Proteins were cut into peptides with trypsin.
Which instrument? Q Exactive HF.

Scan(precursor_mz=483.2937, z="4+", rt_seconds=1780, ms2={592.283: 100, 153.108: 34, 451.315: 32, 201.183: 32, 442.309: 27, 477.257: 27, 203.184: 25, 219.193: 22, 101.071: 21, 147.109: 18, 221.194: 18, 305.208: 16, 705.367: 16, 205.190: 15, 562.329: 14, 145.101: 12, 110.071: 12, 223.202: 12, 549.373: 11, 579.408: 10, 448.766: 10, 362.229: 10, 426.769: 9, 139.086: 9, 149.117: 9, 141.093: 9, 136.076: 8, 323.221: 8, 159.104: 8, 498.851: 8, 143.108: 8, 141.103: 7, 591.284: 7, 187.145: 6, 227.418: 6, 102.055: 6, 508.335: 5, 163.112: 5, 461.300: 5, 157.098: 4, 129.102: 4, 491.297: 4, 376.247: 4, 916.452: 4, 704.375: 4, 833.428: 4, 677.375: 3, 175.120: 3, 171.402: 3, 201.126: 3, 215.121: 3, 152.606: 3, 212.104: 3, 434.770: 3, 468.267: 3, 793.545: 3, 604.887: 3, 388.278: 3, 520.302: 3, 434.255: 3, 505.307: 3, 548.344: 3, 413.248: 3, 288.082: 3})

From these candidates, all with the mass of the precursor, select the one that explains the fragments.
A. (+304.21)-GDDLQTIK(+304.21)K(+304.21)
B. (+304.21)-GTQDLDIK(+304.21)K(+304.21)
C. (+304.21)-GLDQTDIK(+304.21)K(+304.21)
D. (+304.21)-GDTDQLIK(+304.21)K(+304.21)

A: (+304.21)-GDDLQTIK(+304.21)K(+304.21).

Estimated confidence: 90%
Annotation: [(592.283, "b3"), (451.315, "y1"), (442.309, "y2²⁺"), (477.257, "b2"), (101.071, "Q immonium"), (305.208, "tag ion"), (705.367, "b4"), (549.373, "y4²⁺"), (362.229, "b1"), (498.851, "y3²⁺"), (916.452, "b6-H2O"), (833.428, "b5"), (677.375, "a4"), (604.887, "y5-NH3²⁺")]